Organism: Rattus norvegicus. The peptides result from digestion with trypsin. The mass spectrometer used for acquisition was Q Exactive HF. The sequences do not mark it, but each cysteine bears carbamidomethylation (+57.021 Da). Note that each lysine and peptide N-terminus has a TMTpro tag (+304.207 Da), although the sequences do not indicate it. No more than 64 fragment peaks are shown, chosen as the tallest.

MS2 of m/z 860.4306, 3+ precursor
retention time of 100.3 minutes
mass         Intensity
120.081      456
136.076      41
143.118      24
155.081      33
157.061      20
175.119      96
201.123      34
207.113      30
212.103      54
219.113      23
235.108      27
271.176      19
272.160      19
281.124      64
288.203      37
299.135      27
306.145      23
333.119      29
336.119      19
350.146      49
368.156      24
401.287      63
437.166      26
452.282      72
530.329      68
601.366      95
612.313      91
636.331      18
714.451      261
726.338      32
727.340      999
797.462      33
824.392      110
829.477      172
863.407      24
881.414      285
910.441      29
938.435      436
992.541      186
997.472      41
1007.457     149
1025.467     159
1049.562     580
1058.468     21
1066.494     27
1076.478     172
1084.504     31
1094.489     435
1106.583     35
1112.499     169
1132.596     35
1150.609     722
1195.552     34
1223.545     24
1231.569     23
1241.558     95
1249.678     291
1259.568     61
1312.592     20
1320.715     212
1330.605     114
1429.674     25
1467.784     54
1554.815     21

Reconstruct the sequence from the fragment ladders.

At charge 3+, a precursor m/z of 860.4306 gives a neutral mass of 2578.270 Da.

The y series goes from the C-terminus, and its starting value is water plus a proton (19.018):
y1 175.119: +156.101 = R
y2 288.203: +113.084 = L/I
y3 401.287: +113.084 = L/I
y4 530.329: +129.042 = E
y5 601.366: +71.037 = A
y6 714.451: +113.085 = L/I
y7 829.477: +115.026 = D
y8 992.541: +163.064 = Y
y9 1049.562: +57.021 = G
y10 1150.609: +101.047 = T
y11 1249.678: +99.069 = V
y12 1320.715: +71.037 = A
y13 1467.784: +147.069 = F
y14 1554.815: +87.031 = S
Difference between MH+ and the last y ion: 1024.46 = an unread stretch

b series (read from the N-terminus; start 1.007, a proton):
b1 452.282: +451.275 = F with the terminal +304.21
b2 612.313: +160.031 = C(+57.02)
b3 727.340: +115.027 = D
b4 824.392: +97.052 = P
b5 881.414: +57.022 = G
b6 938.435: +57.021 = G
b7 1025.467: +87.032 = S
b8 1112.499: +87.032 = S
b9 1259.568: +147.069 = F
b10 1330.605: +71.037 = A
b11 1429.674: +99.069 = V

FCDPGGSSFAVTGYDLAEILR, calculated mass 2578.270 Da, is the peptide that was matched. Telling L from I takes more than these masses.

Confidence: 0.99
Peaks accounted for: y1 (175.119), y2 (288.203), y3 (401.287), y4 (530.329), y5 (601.366), y6 (714.451), y7 (829.477), y8 (992.541), y9 (1049.562), y10 (1150.609), y11 (1249.678), y12 (1320.715), y13 (1467.784), y14 (1554.815), b1 (452.282), b2 (612.313), b3 (727.340), b4 (824.392), b5 (881.414), b6 (938.435), b7 (1025.467), b8 (1112.499), b9 (1259.568), b10 (1330.605), b11 (1429.674), y2-NH3 (271.176), y10-H2O (1132.596), b5-H2O (863.407), b7-H2O (1007.457), b8-H2O (1094.489), b9-H2O (1241.558), b10-H2O (1312.592), a6 (910.441), a7 (997.472), a8 (1084.504), a9 (1231.569), int. PG (155.081), int. VT (201.123), int. SF-CO (207.113), int. PGG (212.103), int. FA (219.113), int. SF (235.108), int. AVT (272.160), int. PGGS (299.135), int. SFA (306.145), int. GYD (336.119), int. TGYD (437.166), immonium F (120.081), immonium Y (136.076)